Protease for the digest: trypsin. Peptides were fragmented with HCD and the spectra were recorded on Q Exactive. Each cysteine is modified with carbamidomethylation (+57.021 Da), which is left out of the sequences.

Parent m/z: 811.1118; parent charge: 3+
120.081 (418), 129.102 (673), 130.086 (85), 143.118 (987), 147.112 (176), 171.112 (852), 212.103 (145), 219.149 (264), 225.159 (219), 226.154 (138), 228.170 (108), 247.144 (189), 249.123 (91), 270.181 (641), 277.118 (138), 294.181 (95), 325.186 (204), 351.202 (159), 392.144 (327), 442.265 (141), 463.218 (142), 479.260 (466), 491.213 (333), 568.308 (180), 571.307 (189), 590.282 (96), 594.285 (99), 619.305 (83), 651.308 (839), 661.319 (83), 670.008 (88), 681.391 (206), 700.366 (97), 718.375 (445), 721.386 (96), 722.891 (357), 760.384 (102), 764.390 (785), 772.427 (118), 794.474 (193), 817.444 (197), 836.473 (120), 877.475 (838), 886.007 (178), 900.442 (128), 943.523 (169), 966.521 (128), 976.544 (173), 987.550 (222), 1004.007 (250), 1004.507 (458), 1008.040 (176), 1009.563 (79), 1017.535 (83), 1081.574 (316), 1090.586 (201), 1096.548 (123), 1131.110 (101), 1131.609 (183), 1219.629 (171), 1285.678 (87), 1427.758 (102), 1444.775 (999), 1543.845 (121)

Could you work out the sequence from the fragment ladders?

Neutral mass 2430.314 Da (precursor m/z 811.1118, 3+).

y ladder (C-terminus first), start = water + proton (19.018):
y1 147.112: +128.094 = K
y2 294.181: +147.069 = F
y3 351.202: +57.021 = G
y? 479.260: +128.058 = possibly Q, or A + G
y? 594.285: +115.025 = D
y? 651.308: +57.023 = G
y? 764.390: +113.082 = L/I
y? 877.475: +113.085 = L/I
y? 976.544: +99.069 = V
y? 1090.586: +114.042 = N
y? 1219.629: +129.043 = E
y? 1444.775: +225.146 = possibly K + P
y? 1543.845: +99.070 = V
MH+ - last y ion: 887.48 = an unassigned stretch

b series | from N-terminus | start H+ (1.007):
b2 171.112: +170.105 = possibly A + V, or G + L/I
b3 270.181: +99.069 = V
b? 661.319: +391.138 = an unassigned stretch
b? 760.384: +99.065 = V
b? 987.550: +227.166 = possibly K + V

Across the two ladders, b 760.384 to the complement of y 1543.845: 128.10 = K

These steps get as far as [gap 170.105]V[gap 391.138]VKV[gap 225.146]ENVLLGD[gap 128.058]GFK, leaving the gaps open. Each L may be isoleucine.

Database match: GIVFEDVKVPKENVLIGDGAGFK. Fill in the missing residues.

GI weighs 170.106, for the gap of 170.105.
FED weighs 391.138, for the gap of 391.138.
PK weighs 225.148, for the gap of 225.146.
GA weighs 128.059, for the gap of 128.058.
Peptide mass: 2430.316 Da (calculated).

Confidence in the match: 99%
Fragment matches: y14 at 1444.775, a2 at 143.118, b2 at 171.112, y7 at 651.308, y9 at 877.475, y8 at 764.390, y1-H2O at 129.102, b3 at 270.181, y5 at 479.260, F immonium at 120.081, y14^2+ at 722.891, int(VFED) at 491.213, int(FED) at 392.144, y20^2+ at 1081.574, int(VF-CO) at 219.149, b9 at 987.550, int(PKENVL) at 681.391, y11 at 1090.586, int(VF) at 247.144, y21^2+ isotope at 1131.609, int(PKENV) at 568.308, y17^2+ at 886.007, y1 at 147.112, y19^2+ at 1008.040, y10 at 976.544, y12 at 1219.629, y18^2+ at 943.523, y3 at 351.202, int(DVKV) at 442.265, int(PK) at 226.154, int(FE) at 277.118, y15 at 1543.845, y16^2+ at 836.473, y15^2+ at 772.427, int(VK) at 228.170, b7 at 760.384, y14-NH3 at 1427.758, y21^2+ at 1131.110, y6 at 594.285, y20^3+ at 721.386, y2 at 294.181, int(FE-CO) at 249.123, y1-NH3 at 130.086, b6 at 661.319